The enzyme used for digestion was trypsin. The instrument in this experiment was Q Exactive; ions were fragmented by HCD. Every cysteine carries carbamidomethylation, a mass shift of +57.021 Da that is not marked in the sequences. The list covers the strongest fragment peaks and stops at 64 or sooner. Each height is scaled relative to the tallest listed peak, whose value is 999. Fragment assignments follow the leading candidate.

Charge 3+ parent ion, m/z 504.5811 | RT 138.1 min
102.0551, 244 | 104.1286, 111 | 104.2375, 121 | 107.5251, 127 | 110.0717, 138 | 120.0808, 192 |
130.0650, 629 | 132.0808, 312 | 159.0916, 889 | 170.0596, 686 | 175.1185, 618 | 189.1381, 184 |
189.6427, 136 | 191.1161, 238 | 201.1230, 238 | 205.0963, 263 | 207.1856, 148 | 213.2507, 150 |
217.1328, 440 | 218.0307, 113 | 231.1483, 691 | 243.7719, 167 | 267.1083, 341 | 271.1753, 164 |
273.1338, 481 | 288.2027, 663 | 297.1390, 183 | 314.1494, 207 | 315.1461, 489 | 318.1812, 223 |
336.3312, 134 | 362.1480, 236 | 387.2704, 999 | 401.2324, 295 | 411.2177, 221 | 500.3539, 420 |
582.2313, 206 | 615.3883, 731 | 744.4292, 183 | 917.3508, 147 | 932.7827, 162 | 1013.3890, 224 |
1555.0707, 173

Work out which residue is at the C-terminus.
Arginine, symbol R.

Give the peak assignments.
- y3, 387.2704
- immonium W, 159.0916
- y5, 615.3883
- y2, 288.2027
- y1, 175.1185
- y4, 500.3539
- immonium E, 102.0551
- b4, 582.2313
- y6, 744.4292
- y2-NH3, 271.1753
- immonium H, 110.0717

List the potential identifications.
#1 WEHEWEDIVIR, 99%